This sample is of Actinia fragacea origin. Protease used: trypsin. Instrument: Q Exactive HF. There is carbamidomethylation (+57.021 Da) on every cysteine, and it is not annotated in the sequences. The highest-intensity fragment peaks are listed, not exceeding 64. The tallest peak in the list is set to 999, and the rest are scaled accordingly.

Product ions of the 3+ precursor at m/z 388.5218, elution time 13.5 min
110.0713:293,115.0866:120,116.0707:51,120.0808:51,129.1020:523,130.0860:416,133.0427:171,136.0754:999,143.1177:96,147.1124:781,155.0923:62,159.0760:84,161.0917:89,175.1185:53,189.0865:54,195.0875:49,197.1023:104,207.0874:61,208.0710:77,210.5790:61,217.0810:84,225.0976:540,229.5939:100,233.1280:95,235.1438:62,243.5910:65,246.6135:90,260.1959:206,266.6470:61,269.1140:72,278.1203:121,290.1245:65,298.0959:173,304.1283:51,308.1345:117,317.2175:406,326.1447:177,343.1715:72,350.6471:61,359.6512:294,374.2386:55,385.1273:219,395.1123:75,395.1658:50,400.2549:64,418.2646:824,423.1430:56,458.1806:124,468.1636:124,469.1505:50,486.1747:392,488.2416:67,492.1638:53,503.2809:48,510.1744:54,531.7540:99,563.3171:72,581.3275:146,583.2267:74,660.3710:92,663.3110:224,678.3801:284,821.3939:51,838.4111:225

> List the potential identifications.
#1 TSHCPYTGLK	very high

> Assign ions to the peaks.
imm. H: 110.0713
y1-18: 129.1020
y1-17: 130.0860
imm. C(cam): 133.0427
imm. Y: 136.0754
y1: 147.1124
int TG: 159.0760
a2: 161.0917
b2: 189.0865
int SH-28: 197.1023
int SH-18: 207.0874
int SH: 225.0976
b4(2+): 243.5910
y2: 260.1959
int HC: 298.0959
b3-18: 308.1345
y3: 317.2175
b3: 326.1447
int SHC: 385.1273
y4-18: 400.2549
y4: 418.2646
a4: 458.1806
b4-18: 468.1636
b4: 486.1747
y8(2+): 488.2416
y9(2+): 531.7540
y5-18: 563.3171
y5: 581.3275
b5: 583.2267
y6-18: 660.3710
y6: 678.3801
y7: 838.4111

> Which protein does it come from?
Uncharacterized protein LOC116290938 (LOC116290938, A0A6P8HMQ5, Actinia tenebrosa), residues 19 to 28 (other genes whose proteins hold it: 1).

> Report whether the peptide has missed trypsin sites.
No, none.

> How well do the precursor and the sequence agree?
Calculated m/z: 388.5220; error: -0.4 ppm.